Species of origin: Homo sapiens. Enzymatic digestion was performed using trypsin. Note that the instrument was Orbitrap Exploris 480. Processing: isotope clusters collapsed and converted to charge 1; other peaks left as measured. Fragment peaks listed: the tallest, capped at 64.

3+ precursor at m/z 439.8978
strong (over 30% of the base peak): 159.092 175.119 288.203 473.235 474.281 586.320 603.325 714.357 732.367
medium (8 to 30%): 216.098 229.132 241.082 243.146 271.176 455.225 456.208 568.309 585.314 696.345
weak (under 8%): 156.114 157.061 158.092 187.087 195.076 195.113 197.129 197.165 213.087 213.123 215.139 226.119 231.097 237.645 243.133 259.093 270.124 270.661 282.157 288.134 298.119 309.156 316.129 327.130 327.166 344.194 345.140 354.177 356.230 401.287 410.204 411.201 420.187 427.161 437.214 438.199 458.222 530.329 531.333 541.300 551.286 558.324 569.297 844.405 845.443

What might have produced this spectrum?
KNTELEEWLR [0.99]

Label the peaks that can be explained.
[(158.092, "y1-NH3+"), (159.092, "imm W"), (175.119, "y1+"), (213.087, "internal TE-H2O"), (215.139, "internal EL-CO"), (216.098, "internal NT"), (226.119, "b2-NH3+"), (229.132, "y3-NH3++"), (231.097, "internal TE"), (237.645, "y3++"), (241.082, "internal EE-H2O"), (243.133, "internal EL"), (243.146, "b2+"), (259.093, "internal EE"), (271.176, "y2-NH3+"), (288.134, "internal EW-CO"), (288.203, "y2+"), (298.119, "internal EW-H2O"), (316.129, "internal EW"), (327.130, "internal NTE-H2O"), (327.166, "b3-NH3+"), (344.194, "b3+"), (345.140, "internal NTE"), (455.225, "b4-H2O+"), (456.208, "b4-NH3+"), (458.222, "internal NTEL"), (473.235, "b4+"), (474.281, "y3+"), (558.324, "a5+"), (568.309, "b5-H2O+"), (569.297, "b5-NH3+"), (585.314, "y4-H2O+"), (586.320, "b5+"), (603.325, "y4+"), (714.357, "y5-H2O+"), (732.367, "y5+"), (844.405, "b7+")]

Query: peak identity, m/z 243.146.
m/z 243.146 = b2+; the first 2 residues (KN), charge 1+.

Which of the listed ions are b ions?
b2, b3, b4, b5 and b7.